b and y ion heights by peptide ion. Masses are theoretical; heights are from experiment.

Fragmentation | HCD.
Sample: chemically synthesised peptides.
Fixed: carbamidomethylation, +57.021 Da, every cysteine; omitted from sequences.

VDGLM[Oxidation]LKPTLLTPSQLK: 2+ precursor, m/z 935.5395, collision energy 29
1097.656   100 y10, 572.340   54 y5, 828.492   21 y15^2, 532.244   16 b5, 673.388   16 y6
1225.751   16 y11, 1298.739   12 b12, 260.197   11 y2, 272.124   11 b3, 645.328   11 b6
773.423   10 b7, 743.439   8 y13^2, 1338.836   8 y12, 147.113   7 y1, 385.208   7 b4
786.472   7 y7, 886.005   5 y16^2, 1197.691   5 b11, 1084.607   4 b10, 388.255   3 y3
475.287   3 y4, 613.379   3 y11^2, 1000.604   3 y9, 1485.871   3 y13, 215.103   2 b2
649.873   2 b12^2, 741.915   2 b14^2, 799.981   2 y14^2, 862.487   2 b16^2, 1482.824   2 b14
1610.882   2 b15, 805.945   1 b15^2

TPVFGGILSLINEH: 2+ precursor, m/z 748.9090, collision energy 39
156.077   100 y1, 199.108   49 b2, 399.162   37 y3, 298.176   33 b3, 512.246   19 y4
285.119   13 y2, 712.362   12 y6, 1052.573   11 y10, 825.446   10 y7, 445.245   8 b4
625.330   7 y5, 1199.642   6 y11

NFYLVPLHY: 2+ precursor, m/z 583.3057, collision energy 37
319.140   100 y2, 529.277   69 y4, 425.182   33 b3, 182.081   32 y1, 262.119   26 b2
628.345   16 y5, 432.224   12 y3, 904.493   8 y7, 741.429   6 y6

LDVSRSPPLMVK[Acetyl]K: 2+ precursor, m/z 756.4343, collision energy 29
642.379   100 y11^2, 317.218   75 y2, 1195.650   75 b11, 1096.582   49 b10, 147.113   29 y1
1365.756   27 b12, 416.287   25 y3, 965.541   24 b9, 548.795   18 b10^2, 547.327   15 y4
854.517   13 y7, 658.352   12 b6, 571.320   7 b5, 483.274   6 b9^2, 683.382   5 b12^2
941.549   5 y8

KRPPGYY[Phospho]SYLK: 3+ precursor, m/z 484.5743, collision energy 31
147.113   100 y1, 662.310   94 y10^2, 584.260   89 y9^2, 753.322   71 y5, 535.733   46 y8^2
510.292   38 y4, 260.197   35 y2, 973.407   34 y7, 596.763   25 b9^2, 458.696   23 y6^2
515.231   21 b8^2, 916.385   20 y6, 285.203   16 b2, 1070.459   16 y8, 423.260   13 y3
653.305   13 b10^2, 536.330   12 b5, 699.394   10 b6, 1029.455   10 b8, 1192.519   8 b9
471.715   5 b7^2, 350.200   3 b6^2

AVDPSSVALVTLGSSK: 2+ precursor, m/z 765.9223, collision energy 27
623.356   100 y13^2, 875.520   68 y9, 1245.705   40 y13, 592.330   29 y6, 804.483   28 y8
286.140   27 b3, 691.398   27 y7, 171.113   25 b2, 1360.732   22 y14, 680.870   21 y14^2
974.588   21 y10, 1061.620   19 y11, 1148.652   15 y12, 378.198   14 y4, 557.257   13 b6
656.325   11 b7, 491.282   9 y5, 321.177   7 y3, 727.362   5 b8, 840.446   5 b9
234.145   3 y2, 383.193   2 b4, 470.225   2 b5, 939.515   2 b10, 147.113   1 y1
1040.562   1 b11

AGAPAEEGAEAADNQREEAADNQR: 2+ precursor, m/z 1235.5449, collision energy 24
417.220   100 y3, 1330.609   48 y11, 1140.480   44 b13, 922.910   35 y17^2, 674.322   19 y6
883.379   13 b10, 987.431   12 y18^2, 1171.516   10 y22^2, 794.359   8 y14^2, 1796.768   8 b18
1200.026   7 y23^2, 1587.711   6 y14, 532.247   5 y4, 803.364   5 y7, 175.119   4 y1
754.337   4 b9, 954.416   4 b11, 1051.952   4 y19^2, 1135.997   4 y21^2, 1538.683   4 b16
1027.438   3 b21^2

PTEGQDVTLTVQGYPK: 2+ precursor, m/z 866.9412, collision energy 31
244.166   100 y2, 1006.557   78 y9, 1220.652   41 y11, 628.257   40 b6, 792.425   40 y7
1105.625   31 y10, 199.108   28 b2, 464.250   28 y4, 905.509   27 y8, 1405.732   27 y13
592.309   26 y5, 328.150   21 b3, 727.326   19 b7, 513.230   18 b5, 691.377   18 y6
407.229   13 y3, 1534.775   13 y14, 147.113   12 y1, 385.172   9 b4, 941.457   9 b9
1348.711   9 y12, 828.373   8 b8, 1042.505   6 b10, 1635.822   6 y15

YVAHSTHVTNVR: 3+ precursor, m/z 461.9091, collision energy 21
561.294   100 y10^2, 263.139   18 b2, 489.278   15 y4, 525.776   14 y9^2, 398.690   13 b7^2
610.828   11 y11^2, 448.225   9 b8^2, 457.246   8 y8^2, 588.346   7 y5, 294.677   2 y5^2
334.176   2 b3, 363.206   2 y6^2, 388.230   2 y3, 796.374   2 b7, 913.485   2 y8
471.235   1 b4

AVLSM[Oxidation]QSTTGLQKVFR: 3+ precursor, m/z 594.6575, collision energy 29
749.888   100 y13^2, 806.430   78 y14^2, 171.113   50 b2, 706.372   35 y12^2, 632.854   29 y11^2
568.825   26 y10^2, 847.515   11 y7, 284.197   10 b3, 677.409   10 y5, 948.562   10 y8
549.351   9 y4, 1136.642   9 y10, 322.187   8 y2, 1049.610   8 y9, 421.256   7 y3
525.309   7 y9^2, 175.119   6 y1, 474.785   5 y8^2, 1264.701   5 y11, 371.229   3 b4
424.261   3 y7^2, 790.493   3 y6, 395.750   1 y6^2

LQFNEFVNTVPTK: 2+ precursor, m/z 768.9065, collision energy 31
345.213   100 y3, 242.150   60 b2, 1295.663   27 y11, 659.372   15 y6, 905.509   12 y8
758.441   11 y7, 1148.595   11 y10, 248.160   9 y2, 444.282   9 y4, 147.113   8 y1
1034.552   7 y9, 389.218   6 b3, 545.329   5 y5, 632.304   2 b5, 503.261   1 b4
779.372   1 b6

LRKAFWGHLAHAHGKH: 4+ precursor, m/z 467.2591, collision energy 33
156.077   100 y1, 498.780   28 b8^2, 590.841   20 b10^2, 570.987   17 b15^3, 532.779   16 y10^2
341.193   13 y3, 478.252   13 y4, 239.630   12 y4^2, 555.322   12 b9^2, 435.738   10 y8^2
549.289   10 y5, 616.393   10 b5, 659.370   10 b11^2, 336.514   9 y9^3, 504.268   9 y9^2
694.889   9 b12^2, 275.148   8 y5^2, 343.678   7 y6^2, 859.494   7 b7, 379.196   6 y7^2
469.325   6 b4, 686.348   6 y6, 757.385   6 y7, 439.916   5 b11^3, 398.287   4 b3
401.740   4 b6^2, 625.818   4 y11^2, 870.469   4 y8, 284.172   3 y2, 355.521   3 y10^3
430.250   3 b7^2, 802.472   3 b6, 1180.674   3 b10, 235.166   2 b4^2, 270.192   2 b2
308.700   2 b5^2, 417.548   2 y11^3, 528.288   2 b14^3, 763.418   2 b13^2, 791.929   2 b14^2
253.133   1 y7^3, 509.281   1 b13^3, 996.553   1 b8